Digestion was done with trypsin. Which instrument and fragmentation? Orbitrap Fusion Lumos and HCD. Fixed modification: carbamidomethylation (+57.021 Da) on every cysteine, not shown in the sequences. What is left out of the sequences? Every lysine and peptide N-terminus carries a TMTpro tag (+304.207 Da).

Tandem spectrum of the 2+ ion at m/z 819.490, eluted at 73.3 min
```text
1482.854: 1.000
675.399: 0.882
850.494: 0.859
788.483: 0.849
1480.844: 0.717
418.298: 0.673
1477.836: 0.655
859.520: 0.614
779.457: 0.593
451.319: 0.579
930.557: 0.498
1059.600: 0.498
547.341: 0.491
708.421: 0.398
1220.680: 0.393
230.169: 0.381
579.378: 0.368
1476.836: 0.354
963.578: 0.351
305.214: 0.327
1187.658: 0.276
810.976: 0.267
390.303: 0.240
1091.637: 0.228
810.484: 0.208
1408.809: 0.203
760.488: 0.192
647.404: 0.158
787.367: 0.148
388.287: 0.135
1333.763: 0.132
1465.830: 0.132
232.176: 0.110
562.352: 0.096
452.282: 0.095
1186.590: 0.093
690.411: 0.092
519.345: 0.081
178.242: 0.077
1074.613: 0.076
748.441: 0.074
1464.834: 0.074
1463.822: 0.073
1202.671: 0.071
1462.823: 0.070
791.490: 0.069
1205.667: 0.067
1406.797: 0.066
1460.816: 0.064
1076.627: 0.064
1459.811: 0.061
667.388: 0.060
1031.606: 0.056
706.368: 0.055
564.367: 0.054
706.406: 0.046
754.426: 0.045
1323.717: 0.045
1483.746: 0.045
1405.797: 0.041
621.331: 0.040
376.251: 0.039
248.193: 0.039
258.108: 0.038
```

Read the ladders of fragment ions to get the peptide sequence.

Precursor m/z = 819.490, charge = 2+, neutral mass = 1636.965 Da.

y series (read from the C-terminus; start 19.018, water plus a proton):
y1 451.319: +432.301 = K(+304.21)
y2 579.378: +128.059 = Q
y3 708.421: +129.043 = E
y4 779.457: +71.036 = A
y5 850.494: +71.037 = A
y6 963.578: +113.084 = L/I
y7 1091.637: +128.059 = Q
y8 1220.680: +129.043 = E
Spacing between the final y ion and MH+: 417.29 = L/I with the terminal +304.21

Start at 1.007 (a proton) and follow the b series from the N-terminus:
b1 418.298: +417.291 = L/I with the terminal +304.21
b2 547.341: +129.043 = E
b3 675.399: +128.058 = Q
b4 788.483: +113.084 = L/I
b5 859.520: +71.037 = A
b6 930.557: +71.037 = A
b7 1059.600: +129.043 = E
b8 1187.658: +128.058 = Q
Interval from the last b ion to the full peptide (MH+ less H2O): 432.30 = K(+304.21)

Peptide: LEQIAAEQK | calculated mass: 1636.965 Da. Note that the steps do not separate L from I.

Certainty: confident, 99%
Marked peaks: 258.108 is int(EQ); 305.214 is cleaved tag; 390.303 is a1; 418.298 is b1; 451.319 is y1; 519.345 is a2; 547.341 is b2; 562.352 is y2-NH3; 579.378 is y2; 647.404 is a3; 675.399 is b3; 690.411 is y3-H2O; 708.421 is y3; 760.488 is a4; 779.457 is y4; 788.483 is b4; 810.484 is prec-H2O 2+; 810.976 is prec-NH3 2+; 850.494 is y5; 859.520 is b5; 930.557 is b6; 963.578 is y6; 1031.606 is a7; 1059.600 is b7; 1074.613 is y7-NH3; 1091.637 is y7; 1187.658 is b8; 1202.671 is y8-H2O; 1220.680 is y8